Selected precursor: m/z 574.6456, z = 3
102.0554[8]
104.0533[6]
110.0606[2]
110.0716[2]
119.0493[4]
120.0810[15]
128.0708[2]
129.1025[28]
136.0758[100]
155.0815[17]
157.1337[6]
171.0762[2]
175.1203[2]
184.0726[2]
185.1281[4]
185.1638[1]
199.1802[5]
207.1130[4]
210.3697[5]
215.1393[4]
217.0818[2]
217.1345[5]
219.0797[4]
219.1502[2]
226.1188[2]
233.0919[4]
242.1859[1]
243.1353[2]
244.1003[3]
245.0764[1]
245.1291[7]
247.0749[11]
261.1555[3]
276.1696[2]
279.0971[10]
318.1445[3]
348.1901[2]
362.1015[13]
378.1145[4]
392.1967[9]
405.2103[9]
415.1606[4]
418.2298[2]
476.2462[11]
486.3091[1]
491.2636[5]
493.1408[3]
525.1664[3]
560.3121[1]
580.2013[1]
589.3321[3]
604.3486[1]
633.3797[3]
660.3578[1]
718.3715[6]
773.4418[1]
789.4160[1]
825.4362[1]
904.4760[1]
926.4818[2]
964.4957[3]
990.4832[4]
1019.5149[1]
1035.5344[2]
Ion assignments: nothing assigned
Candidate peptides: none found
Observed mass: 1720.915 Da

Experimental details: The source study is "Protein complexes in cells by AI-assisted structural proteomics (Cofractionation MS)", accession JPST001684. The sample derives from Bacillus subtilis subsp. subtilis str. 168. Sample details: strain: 168. Enzyme used for proteolysis: trypsin. The mass spectrometer used for acquisition was Q Exactive.